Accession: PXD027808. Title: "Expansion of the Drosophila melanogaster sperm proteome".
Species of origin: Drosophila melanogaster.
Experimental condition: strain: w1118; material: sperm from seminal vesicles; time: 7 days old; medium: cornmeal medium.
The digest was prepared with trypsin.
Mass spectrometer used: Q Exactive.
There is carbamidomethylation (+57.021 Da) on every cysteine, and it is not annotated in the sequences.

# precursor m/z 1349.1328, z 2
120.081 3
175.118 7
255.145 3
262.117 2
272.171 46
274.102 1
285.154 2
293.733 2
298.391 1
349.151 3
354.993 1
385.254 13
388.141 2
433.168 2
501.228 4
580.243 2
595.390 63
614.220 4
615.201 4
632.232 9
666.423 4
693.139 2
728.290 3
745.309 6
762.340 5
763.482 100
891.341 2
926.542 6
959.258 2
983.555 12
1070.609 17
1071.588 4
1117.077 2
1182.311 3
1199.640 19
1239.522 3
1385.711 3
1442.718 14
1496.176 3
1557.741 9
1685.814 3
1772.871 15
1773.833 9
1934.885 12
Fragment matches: 175.12 is y(1); 272.17 is y(2); 385.25 is y(3); 595.39 is y(5); 666.42 is y(6); 763.48 is y(7); 926.54 is y(8); 983.56 is y(9); 1070.61 is y(10); 1199.64 is y(11); 1385.71 is y(12); 1442.72 is y(13); 1557.74 is y(14); 1685.81 is y(15); 1772.87 is y(16); 262.12 is b(2); 349.15 is b(3); 762.34 is b(7); 255.15 is y(2)-NH3; 632.23 is b(6)-NH3; 745.31 is b(7)-NH3; 274.10 is internal-SEG; 285.15 is internal-GNL; 120.08 is imm F
ID: FNSEGNLYSQDGWESGYPAPLLPR (confidence 99%)
Molecular formula: C122H173N31O39
Theoretical neutral mass: 2696.2507 Da
Precursor mass error: +0.1 ppm
Backbone bonds with an ion: 18 of 23
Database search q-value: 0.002